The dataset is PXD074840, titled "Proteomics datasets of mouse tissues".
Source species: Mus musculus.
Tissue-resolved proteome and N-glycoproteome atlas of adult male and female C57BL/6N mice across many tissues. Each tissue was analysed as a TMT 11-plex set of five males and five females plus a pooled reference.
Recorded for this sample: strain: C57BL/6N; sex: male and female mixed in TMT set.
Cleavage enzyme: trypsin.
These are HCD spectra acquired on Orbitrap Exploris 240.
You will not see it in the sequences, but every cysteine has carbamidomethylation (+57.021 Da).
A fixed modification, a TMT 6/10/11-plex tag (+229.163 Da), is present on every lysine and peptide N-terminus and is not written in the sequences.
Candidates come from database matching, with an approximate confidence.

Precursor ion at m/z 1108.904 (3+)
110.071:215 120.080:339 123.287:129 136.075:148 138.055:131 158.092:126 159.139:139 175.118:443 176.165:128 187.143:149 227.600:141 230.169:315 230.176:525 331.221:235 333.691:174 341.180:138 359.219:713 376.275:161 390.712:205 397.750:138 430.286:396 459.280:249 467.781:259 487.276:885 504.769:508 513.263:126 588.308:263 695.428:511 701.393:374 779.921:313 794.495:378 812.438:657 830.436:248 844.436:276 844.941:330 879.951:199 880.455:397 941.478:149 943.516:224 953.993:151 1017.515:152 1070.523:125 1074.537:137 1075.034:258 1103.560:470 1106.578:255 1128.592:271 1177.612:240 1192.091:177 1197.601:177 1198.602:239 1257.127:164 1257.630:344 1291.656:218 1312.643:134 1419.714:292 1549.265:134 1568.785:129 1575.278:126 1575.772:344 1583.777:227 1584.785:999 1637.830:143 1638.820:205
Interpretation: EQPLDEEMKEAFQNAYLELGGLGER 99%
Modifications: only the fixed ones
Monoisotopic mass: 3323.6750 Da
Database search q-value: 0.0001
Species: Mus musculus
Measured neutral mass: 3323.690 Da
Order not shown by the fragments: P3-D5, M8-K9, G20-E24
Labelled peaks:
175.118 y1
588.308 y6
701.393 y7
830.436 y8
943.516 y9
1106.578 y10
1177.612 y11
1291.656 y12
1419.714 y13
1637.830 y15
1257.127 y20^2
359.219 b1
487.276 b2
812.438 b5
941.478 b6
1070.523 b7
779.921 b9^2
844.436 b10^2
879.951 b11^2
1017.515 b13^2
1074.537 b14^2
1312.643 b18^2
1575.772 b24^2
158.092 y1-NH3
331.221 a1
459.280 a2
120.080 imm. F
136.075 imm. Y
230.169 cleaved tag
844.941 b10^2 isotope
880.455 b11^2 isotope
1075.034 b14^2 isotope
1257.630 y20^2 isotope
1638.820 y15 isotope